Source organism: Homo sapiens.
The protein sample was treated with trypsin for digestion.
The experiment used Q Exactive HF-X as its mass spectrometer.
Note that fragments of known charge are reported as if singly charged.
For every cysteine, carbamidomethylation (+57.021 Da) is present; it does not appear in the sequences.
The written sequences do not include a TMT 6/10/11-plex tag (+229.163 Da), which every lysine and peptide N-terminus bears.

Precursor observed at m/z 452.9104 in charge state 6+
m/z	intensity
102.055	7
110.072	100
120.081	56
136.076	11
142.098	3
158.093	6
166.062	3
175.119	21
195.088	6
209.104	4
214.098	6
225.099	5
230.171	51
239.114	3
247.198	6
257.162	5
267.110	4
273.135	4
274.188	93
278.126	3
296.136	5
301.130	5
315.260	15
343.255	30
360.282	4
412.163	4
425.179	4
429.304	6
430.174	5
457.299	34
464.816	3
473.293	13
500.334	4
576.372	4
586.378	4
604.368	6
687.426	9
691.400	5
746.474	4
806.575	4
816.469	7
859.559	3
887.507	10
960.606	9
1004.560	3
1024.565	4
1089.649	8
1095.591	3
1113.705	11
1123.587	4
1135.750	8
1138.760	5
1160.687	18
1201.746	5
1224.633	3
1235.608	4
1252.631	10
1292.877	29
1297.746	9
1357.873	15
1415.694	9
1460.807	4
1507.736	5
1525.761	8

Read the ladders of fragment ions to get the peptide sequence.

Charge 6+ and m/z 452.9104 put the neutral mass of the precursor at 2711.419 Da.

y ladder, read from the C-terminal end, beginning with water plus a proton (19.018):
y1 175.119: +156.101 = R
y2 274.188: +99.069 = V
y4 746.474: +472.286 = maybe D + K(+229.16); order not shown
y5 859.559: +113.085 = L/I
y6 960.606: +101.047 = T
y7 1089.649: +129.043 = E
y8 1160.687: +71.038 = A
y9 1297.746: +137.059 = H
y10 1460.807: +163.061 = Y
The whole peptide (MH+) lies 1251.62 above the last y ion, matching a gap that this step does not resolve

b series, reading in from the N-terminus, initial value a proton (1.007):
b1 343.255: +342.248 = L/I with the terminal +229.16
b2 457.299: +114.044 = N
b3 604.368: +147.069 = F
b4 691.400: +87.032 = S
b ion 1123.587: +432.187 = a gap that this step does not resolve
b ion 1252.631: +129.044 = E
b ion 1415.694: +163.063 = Y

Result: LNFS[gap 432.187]EYHAETL[gap 472.286]VR, incomplete where a mass is shown. Mass does not tell L from I, so L stands for either.

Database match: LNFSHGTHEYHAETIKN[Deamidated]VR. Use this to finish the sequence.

432.187: HGTH, 432.187 by calculation
472.286: K[TMT6plex]N[Deamidated], 472.285 by calculation
Total: 2711.419 Da calculated, 2711.419 Da from the precursor.

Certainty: 99%
Annotated peaks:
* 102.06 = imm(E)
* 110.07 = imm(H)
* 120.08 = imm(F)
* 136.08 = imm(Y)
* 158.09 = y1-NH3
* 175.12 = y1
* 195.09 = int(HG)
* 209.10 = int(HA)
* 225.10 = int(SH)
* 230.17 = whole tag
* 239.11 = int(TH)
* 257.16 = y2-NH3
* 267.11 = int(HE)
* 273.14 = int(YH-CO)
* 274.19 = y2
* 278.13 = int(HGT-H2O)
* 296.14 = int(HGT)
* 301.13 = int(YH)
* 315.26 = a1
* 343.26 = b1
* 412.16 = int(HEY-H2O)
* 425.18 = int(GTHE)
* 429.30 = a2
* 430.17 = int(HEY)
* 457.30 = b2
* 473.29 = int(KN[Deamidated])
* 576.37 = a3
* 586.38 = int(IKN[Deamidated])
* 604.37 = b3
* 687.43 = int(TIKN[Deamidated])
* 691.40 = b4
* 746.47 = y4
* 859.56 = y5
* 960.61 = y6
* 1089.65 = y7
* 1095.59 = a8
* 1123.59 = b8
* 1160.69 = y8
* 1224.63 = a9
* 1235.61 = b9-NH3
* 1252.63 = b9
* 1297.75 = y9
* 1415.69 = b10
* 1460.81 = y10